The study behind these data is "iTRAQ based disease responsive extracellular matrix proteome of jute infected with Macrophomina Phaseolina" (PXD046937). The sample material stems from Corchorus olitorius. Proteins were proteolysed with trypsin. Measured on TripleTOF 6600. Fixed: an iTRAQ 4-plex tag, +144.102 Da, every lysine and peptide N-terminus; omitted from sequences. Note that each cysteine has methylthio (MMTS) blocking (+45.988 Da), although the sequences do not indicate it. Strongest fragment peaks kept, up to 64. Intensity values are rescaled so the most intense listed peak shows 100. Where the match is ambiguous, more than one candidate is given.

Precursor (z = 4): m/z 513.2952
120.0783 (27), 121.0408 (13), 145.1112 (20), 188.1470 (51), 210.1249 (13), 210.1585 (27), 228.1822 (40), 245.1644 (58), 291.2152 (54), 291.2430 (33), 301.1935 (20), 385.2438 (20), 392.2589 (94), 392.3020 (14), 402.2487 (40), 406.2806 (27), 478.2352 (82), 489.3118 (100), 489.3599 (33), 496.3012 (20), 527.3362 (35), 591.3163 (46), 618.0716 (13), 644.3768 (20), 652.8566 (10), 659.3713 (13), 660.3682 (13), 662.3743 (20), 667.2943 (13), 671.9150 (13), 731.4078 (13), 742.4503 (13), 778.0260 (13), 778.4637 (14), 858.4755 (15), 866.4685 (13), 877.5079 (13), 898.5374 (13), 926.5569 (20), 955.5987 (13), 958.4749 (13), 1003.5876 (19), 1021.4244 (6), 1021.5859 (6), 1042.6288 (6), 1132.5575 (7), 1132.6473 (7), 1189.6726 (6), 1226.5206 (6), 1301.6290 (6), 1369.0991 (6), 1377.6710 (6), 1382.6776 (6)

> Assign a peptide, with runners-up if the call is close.
AFDLASKPEGVGTPTK
Estimated probability: 0.99
Lower-ranked matches: nothing close

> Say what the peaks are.
120.0783,immonium F
145.1112,cleaved tag
188.1470,a1
245.1644,y3^2
291.2152,y1
392.2589,y2
402.2487,y7^2
478.2352,b3
489.3118,y3
591.3163,b4
644.3768,b5-H2O
652.8566,b10^2
662.3743,b5
731.4078,b6-H2O
778.4637,y13-NH3^2
1003.5876,b7-H2O
1021.5859,b7

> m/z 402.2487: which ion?
What appears at m/z 402.2487 is y7^2, namely the last 7 residues (GVGTPTK), charge 2+.

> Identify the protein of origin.
NAD(P)-binding domain-containing protein (COLO4_14783, A0A1R3JQZ3), residues 225 to 240.

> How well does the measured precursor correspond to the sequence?
Theory gives m/z 513.2941; the error is then +2.2 ppm.

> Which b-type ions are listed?
b3, b4, b5, b7 and b10.